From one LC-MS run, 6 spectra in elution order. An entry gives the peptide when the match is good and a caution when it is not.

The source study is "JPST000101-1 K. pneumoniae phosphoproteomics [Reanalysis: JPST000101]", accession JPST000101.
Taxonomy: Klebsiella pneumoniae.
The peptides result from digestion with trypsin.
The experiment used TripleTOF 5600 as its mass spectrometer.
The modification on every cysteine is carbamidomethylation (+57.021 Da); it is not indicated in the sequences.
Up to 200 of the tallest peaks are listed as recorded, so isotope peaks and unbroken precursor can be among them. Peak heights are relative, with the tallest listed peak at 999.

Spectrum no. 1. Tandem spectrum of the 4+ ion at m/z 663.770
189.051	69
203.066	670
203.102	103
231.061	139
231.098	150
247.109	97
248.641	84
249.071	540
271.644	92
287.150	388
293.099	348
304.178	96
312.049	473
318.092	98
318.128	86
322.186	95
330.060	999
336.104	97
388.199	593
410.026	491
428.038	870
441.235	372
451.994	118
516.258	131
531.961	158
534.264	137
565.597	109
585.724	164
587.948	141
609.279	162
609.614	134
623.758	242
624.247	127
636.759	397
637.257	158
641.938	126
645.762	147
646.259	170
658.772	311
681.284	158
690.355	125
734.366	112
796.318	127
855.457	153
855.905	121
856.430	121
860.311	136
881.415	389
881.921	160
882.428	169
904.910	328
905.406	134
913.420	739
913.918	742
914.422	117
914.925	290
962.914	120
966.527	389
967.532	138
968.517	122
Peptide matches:
#1 RFHTLS[Phospho]GGKPQM[Oxidation]EGADDYTESDD | moderate, 70%
#2 RFHT[Phospho]LSGGKPQM[Oxidation]EGADDYTESDD | very weak, 20%
Positional isomers that this scan does not fully resolve.
Species: Klebsiella pneumoniae; Observed mass: 2651.051 Da
Fragment ions for the leading candidate:
231.06  y2-H2O
249.07  y2
271.64  b4++
287.15  b2-NH3
304.18  b2
318.09  y3-H2O
318.13  int(TES)
336.10  y3
441.24  b3
641.94  b17+++
734.37  b13-H3PO4++
855.91  b16-H3PO4++
913.42  b17-H3PO4++
913.92  b17-H3PO4++ iso1
914.42  b17-H3PO4++ iso2
966.53  b9-H3PO4
967.53  b9-H3PO4 iso1

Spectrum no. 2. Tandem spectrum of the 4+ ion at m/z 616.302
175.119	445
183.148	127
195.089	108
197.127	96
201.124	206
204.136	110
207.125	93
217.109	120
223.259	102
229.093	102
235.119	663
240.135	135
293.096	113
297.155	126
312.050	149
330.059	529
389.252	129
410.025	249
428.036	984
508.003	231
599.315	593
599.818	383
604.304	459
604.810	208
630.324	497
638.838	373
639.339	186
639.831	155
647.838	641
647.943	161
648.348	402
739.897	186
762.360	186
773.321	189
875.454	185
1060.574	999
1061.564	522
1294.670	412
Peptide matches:
#1 M[Oxidation]GS[Phospho]TGIGNGIAIPHGKLEEDTLR | weak, 60%
#2 M[Oxidation]GST[Phospho]GIGNGIAIPHGKLEEDTLR | very weak, 30%
Positional isomers that this scan does not fully resolve.
Observed mass: 2461.179 Da
Fragment ions for the leading candidate:
175.12  y1
195.09  int(HG)
207.13  int(PH-CO)
229.09  int(GNG)
235.12  int(PH)
389.25  y3
599.32  y10++
599.82  y10++ iso1
638.84  y11-H2O++
639.34  y11-H2O++ iso1
647.84  y11++
739.90  y13++
762.36  y6
773.32  b9-H3PO4
875.45  y7
1060.57  y9
1294.67  y11

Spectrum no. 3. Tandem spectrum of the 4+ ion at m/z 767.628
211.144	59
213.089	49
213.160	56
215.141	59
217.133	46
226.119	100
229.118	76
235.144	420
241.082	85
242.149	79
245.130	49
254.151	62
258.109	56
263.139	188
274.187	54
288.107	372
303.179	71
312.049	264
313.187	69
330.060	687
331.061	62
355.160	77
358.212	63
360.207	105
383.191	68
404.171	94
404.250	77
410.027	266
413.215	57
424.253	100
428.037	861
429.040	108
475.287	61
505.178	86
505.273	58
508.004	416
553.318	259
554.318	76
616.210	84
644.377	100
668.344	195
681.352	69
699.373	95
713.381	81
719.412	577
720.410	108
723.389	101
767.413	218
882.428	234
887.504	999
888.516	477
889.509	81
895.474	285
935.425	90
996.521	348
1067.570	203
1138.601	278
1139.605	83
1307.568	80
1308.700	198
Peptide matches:
#1 IVDDM[Oxidation]FETMYAEKGIGLAATQVDIHQR | weak, 45%
#2 IVDDMFETM[Oxidation]YAEKGIGLAATQVDIHQR | weak, 45%
Positional isomers that this scan does not fully resolve.
Species: Klebsiella pneumoniae; Observed mass: 3066.483 Da
Fragment ions for the leading candidate:
213.16  b2
303.18  y2
553.32  y4
554.32  y4 iso1
668.34  y5
895.47  y7
996.52  y8
1067.57  y9
1138.60  y10
1139.61  y10 iso1
1308.70  y12

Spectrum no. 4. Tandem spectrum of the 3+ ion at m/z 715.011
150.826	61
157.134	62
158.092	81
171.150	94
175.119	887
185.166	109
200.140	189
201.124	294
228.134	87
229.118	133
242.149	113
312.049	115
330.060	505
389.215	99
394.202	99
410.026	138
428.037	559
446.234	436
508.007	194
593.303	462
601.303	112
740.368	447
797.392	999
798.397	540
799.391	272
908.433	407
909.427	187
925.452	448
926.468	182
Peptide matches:
#1 GLTNM[Oxidation]ALDDSALQGFFGVDR | strong, 90%
Calculated monoisotopic mass: 2142.0052 Da; Observed mass: 2142.011 Da
Fragment ions:
158.09  y1-NH3
175.12  y1
201.12  int(LD-CO)
229.12  int(LD)
242.15  int(LQ)
389.22  y3
446.23  y4
593.30  y5
740.37  y6
797.39  y7
798.40  y7 iso1
908.43  y8-NH3
925.45  y8

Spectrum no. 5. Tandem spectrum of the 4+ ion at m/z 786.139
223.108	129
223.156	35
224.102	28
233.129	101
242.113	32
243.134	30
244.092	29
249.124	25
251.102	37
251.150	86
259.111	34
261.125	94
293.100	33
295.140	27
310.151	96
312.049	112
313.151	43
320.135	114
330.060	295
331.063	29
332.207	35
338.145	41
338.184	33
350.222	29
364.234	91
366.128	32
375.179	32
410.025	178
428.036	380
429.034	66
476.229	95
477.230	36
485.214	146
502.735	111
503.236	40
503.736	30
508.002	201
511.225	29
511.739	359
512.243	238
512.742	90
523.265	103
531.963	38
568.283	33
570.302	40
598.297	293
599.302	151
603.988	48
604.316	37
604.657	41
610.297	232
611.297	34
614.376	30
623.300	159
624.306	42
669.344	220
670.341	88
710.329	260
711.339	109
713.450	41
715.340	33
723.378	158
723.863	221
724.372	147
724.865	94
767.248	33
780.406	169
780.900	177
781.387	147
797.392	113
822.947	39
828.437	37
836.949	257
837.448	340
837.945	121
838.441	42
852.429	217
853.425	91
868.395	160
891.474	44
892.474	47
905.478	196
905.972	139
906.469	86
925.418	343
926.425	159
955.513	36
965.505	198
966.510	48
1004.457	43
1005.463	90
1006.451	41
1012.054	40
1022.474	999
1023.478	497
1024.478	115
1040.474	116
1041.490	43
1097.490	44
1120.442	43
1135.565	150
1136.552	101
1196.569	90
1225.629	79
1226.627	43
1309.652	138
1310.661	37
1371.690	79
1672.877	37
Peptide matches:
#1 HAEFLAQQDGVIHLLHVLPGSASFTMS[Phospho]R | moderate, 70%
#2 HAEFLAQQDGVIHLLHVLPGSASFT[Phospho]MSR | very weak, 25%
Positional isomers that this scan does not fully resolve.
Observed mass: 3140.527 Da
Fragment ions for the leading candidate:
223.16  int(IH-CO)
224.10  int(PGS-H2O)
242.11  int(PGS)
244.09  int(QD)
249.12  int(FT)
251.15  int(IH)
310.15  a3
313.15  int(PGSA)
320.14  b3-H2O
338.15  b3
364.23  int(IHL)
375.18  y3-H3PO4
476.23  y4-H3PO4
477.23  y4-H3PO4 iso1
485.21  b4
511.74  b9-H2O++
512.24  b9-H2O++ iso1
512.74  b9-H2O++ iso2
568.28  y11-H3PO4++
570.30  a5
598.30  b5
599.30  b5 iso1
603.99  b16+++
623.30  y5-H3PO4
624.31  y5-H3PO4 iso1
669.34  b6
670.34  b6 iso1
710.33  y6-H3PO4
711.34  y6-H3PO4 iso1
715.34  b13-NH3++
723.86  b13++
780.41  b14++
797.39  b7
828.44  b15-NH3++
836.95  b15++
837.45  b15++ iso1
837.95  b15++ iso2
838.44  b15++ iso3
868.40  y8-H3PO4
905.48  b16++
905.97  b16++ iso1
906.47  b16++ iso2
925.42  y9-H3PO4
926.43  y9-H3PO4 iso1
1022.47  b9-H2O
1023.48  b9-H2O iso1
1024.48  b9-H2O iso2
1040.47  b9
1097.49  b10
1120.44  y10
1135.57  y11-H3PO4
1196.57  b11
1309.65  b12
1310.66  b12 iso1
1371.69  y13-H3PO4
1672.88  b15

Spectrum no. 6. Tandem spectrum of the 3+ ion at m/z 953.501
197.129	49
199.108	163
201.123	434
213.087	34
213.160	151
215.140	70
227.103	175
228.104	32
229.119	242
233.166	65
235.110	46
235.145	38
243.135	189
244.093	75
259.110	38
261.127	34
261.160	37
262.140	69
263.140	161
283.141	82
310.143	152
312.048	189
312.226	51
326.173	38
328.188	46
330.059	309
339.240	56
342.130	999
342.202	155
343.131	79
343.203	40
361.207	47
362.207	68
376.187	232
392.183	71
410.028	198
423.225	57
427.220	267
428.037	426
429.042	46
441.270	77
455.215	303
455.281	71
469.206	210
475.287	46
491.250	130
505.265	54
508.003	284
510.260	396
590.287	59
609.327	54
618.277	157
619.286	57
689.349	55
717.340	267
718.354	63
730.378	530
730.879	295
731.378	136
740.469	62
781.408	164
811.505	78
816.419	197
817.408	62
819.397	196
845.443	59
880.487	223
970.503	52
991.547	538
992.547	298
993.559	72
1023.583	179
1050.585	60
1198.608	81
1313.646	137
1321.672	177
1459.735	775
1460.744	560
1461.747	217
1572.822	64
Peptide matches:
#1 DLPEDIYVVIEIPANADPIKYEVDK | strong, 90%
Calculated monoisotopic mass: 2857.4637 Da; Observed mass: 2857.481 Da
Fragment ions:
201.12  a2
229.12  b2
262.14  y2
283.14  int(PAN)
312.23  int(VVI)
326.17  b3
339.24  int(PIK)
342.13  int(PED)
342.20  int(VIE)
343.13  int(PED) iso1
343.20  int(VIE) iso1
361.21  y3
362.21  int(YVV)
392.18  int(DIY)
427.22  a4
441.27  int(VVIE)
455.22  b4
469.21  int(PANAD)
491.25  int(DIYV)
618.28  int(PEDIY)
619.29  int(PEDIY) iso1
730.38  y13++
730.88  y13++ iso1
731.38  y13++ iso2
781.41  y6
991.55  y8
992.55  y8 iso1
993.56  y8 iso2
1459.74  y13
1460.74  y13 iso1
1461.75  y13 iso2
1572.82  y14